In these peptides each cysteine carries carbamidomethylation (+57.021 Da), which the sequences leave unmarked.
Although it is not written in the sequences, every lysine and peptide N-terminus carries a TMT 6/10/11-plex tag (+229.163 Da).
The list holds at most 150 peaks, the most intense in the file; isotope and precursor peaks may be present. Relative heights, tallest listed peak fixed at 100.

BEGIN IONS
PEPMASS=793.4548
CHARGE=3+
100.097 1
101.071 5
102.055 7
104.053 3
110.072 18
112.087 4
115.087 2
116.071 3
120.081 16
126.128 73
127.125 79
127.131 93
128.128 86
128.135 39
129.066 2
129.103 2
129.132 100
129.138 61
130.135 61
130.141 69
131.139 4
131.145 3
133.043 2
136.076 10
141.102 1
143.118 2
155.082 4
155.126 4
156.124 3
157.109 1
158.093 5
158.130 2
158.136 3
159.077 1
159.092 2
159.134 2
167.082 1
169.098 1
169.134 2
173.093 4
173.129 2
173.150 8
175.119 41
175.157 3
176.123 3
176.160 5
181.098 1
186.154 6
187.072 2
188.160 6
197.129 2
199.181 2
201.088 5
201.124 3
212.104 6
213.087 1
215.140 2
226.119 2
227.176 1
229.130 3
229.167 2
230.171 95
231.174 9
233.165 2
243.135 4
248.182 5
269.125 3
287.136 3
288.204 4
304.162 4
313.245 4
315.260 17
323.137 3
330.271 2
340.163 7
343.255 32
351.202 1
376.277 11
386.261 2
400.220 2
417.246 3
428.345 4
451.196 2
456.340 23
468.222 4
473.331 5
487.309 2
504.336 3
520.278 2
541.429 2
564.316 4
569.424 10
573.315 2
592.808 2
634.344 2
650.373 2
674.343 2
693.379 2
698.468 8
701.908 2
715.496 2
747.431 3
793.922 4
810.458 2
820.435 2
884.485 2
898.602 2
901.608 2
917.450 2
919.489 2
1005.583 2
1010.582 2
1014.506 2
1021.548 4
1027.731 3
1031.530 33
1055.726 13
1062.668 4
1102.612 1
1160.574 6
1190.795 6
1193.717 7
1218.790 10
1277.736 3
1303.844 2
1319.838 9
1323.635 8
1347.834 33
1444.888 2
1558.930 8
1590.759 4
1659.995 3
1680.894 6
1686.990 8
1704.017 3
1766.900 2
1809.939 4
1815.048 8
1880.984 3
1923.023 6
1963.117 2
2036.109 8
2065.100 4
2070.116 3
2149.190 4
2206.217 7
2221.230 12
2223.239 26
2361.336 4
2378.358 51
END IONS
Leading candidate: LLIEKYEPNQQFLER
Confidence: confident
Modifications: only the fixed ones
Calculated monoisotopic mass: 2377.3411 Da
Precursor mass error: +0.6 ppm
Intensity explained: 81%
Bond coverage: 14 of 14
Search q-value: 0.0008
Protein match: 1-phosphatidylinositol 4,5-bisphosphate phosphodiesterase beta-3 (PLCB3, Q01970)
Location: 274-288
Neutral mass: 2377.343 Da
Residues the ladder does not order: none
Fragment assignments:
m/z 175.119: y1
m/z 304.162: y2
m/z 417.246: y3
m/z 564.316: y4
m/z 820.435: y6
m/z 1031.530: y8
m/z 1160.574: y9
m/z 1323.635: y10
m/z 1680.894: y11
m/z 1809.939: y12
m/z 1923.023: y13
m/z 2036.109: y14
m/z 343.255: b1
m/z 456.340: b2
m/z 569.424: b3
m/z 698.468: b4
m/z 1055.726: b5
m/z 1218.790: b6
m/z 1347.834: b7
m/z 1444.888: b8
m/z 1558.930: b9
m/z 1686.990: b10
m/z 1815.048: b11
m/z 157.109: y1-H2O
m/z 158.093: y1-NH3
m/z 287.136: y2-NH3
m/z 400.220: y3-NH3
m/z 917.450: y7-NH3
m/z 1014.506: y8-NH3
m/z 315.260: a1
m/z 428.345: a2
m/z 541.429: a3
m/z 1027.731: a5
m/z 1190.795: a6
m/z 1319.838: a7
m/z 2378.358: prec
m/z 199.181: LI-CO internal
m/z 212.104: PN internal
m/z 215.140: IE-CO internal
m/z 227.176: LI internal
m/z 243.135: IE internal
m/z 340.163: PNQ internal
m/z 468.222: PNQQ internal
m/z 487.309: EK internal
m/z 650.373: EKY internal
m/z 747.431: KYEP internal
m/z 101.071: imm(Q)
m/z 102.055: imm(E)
m/z 112.087: imm(R-NH3)
m/z 120.081: imm(F)
m/z 136.076: imm(Y)
m/z 230.171: whole tag
m/z 126.128: reporter ion
m/z 127.125: reporter ion
m/z 127.131: reporter ion
m/z 128.128: reporter ion
m/z 128.135: reporter ion
m/z 129.132: reporter ion
m/z 129.138: reporter ion
m/z 130.135: reporter ion
m/z 130.141: reporter ion
m/z 131.139: reporter ion
m/z 131.145: reporter ion
m/z 176.123: y1 iso1
m/z 231.174: whole tag iso1

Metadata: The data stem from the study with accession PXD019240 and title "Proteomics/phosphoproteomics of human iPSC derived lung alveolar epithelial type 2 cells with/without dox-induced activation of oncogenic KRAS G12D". In terms of species, the sample is from Homo sapiens. Recorded for this sample: strain: iPSC line with NKX2-1 GFP and SFTPC tdTomato reporters; material: iPSC-derived alveolar epithelial type 2 cells; genotype: doxycycline-inducible KRAS G12D in AAVS1; extract: whole proteome; tmt mix: doxycycline vs vehicle. The digest was prepared with trypsin. Acquired on Q Exactive HF-X. Multiply charged fragments may be listed at their singly charged m/z, since the data were charge-deconvoluted.